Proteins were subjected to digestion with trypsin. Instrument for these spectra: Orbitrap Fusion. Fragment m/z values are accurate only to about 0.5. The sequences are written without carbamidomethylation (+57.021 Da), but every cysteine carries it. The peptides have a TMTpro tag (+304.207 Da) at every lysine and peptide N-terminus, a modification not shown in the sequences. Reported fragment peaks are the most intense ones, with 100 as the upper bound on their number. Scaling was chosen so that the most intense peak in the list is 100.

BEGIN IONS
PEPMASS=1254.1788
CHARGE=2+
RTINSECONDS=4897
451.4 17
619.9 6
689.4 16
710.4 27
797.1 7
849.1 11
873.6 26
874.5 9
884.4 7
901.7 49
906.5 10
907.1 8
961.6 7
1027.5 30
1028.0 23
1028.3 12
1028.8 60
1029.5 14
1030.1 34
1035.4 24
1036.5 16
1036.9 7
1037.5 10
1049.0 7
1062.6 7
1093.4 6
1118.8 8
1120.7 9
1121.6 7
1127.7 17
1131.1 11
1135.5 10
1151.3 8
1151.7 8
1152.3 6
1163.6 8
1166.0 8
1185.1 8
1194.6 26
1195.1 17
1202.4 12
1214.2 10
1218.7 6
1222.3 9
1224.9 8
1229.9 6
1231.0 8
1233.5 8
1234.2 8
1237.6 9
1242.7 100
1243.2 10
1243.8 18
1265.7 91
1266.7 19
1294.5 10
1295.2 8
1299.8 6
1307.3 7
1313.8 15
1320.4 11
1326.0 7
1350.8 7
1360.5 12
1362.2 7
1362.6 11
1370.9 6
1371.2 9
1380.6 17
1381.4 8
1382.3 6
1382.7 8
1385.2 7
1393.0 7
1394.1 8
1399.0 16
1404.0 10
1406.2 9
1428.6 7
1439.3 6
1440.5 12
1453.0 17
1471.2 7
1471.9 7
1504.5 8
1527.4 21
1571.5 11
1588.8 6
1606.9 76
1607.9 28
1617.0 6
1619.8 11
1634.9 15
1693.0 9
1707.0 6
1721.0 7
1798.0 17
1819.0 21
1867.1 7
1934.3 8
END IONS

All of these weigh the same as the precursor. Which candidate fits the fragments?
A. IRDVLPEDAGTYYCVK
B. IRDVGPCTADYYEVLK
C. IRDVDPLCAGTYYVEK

Option A.

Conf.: high, 99%
Labelled peaks: {"451.4": "y1", "689.4": "b3", "710.4": "y3", "873.6": "y4 or a5", "901.7": "b5", "1120.7": "y6-NH3", "1121.6": "y6-NH3 iso1", "1127.7": "b7", "1194.6": "y7", "1242.7": "b8", "1265.7": "y8", "1266.7": "y8 iso1", "1313.8": "b9", "1370.9": "b10", "1380.6": "y9", "1588.8": "y11-H2O", "1606.9": "y11", "1607.9": "y11 iso1", "1617.0": "b12-H2O", "1634.9": "b12", "1798.0": "b13", "1819.0": "y13"}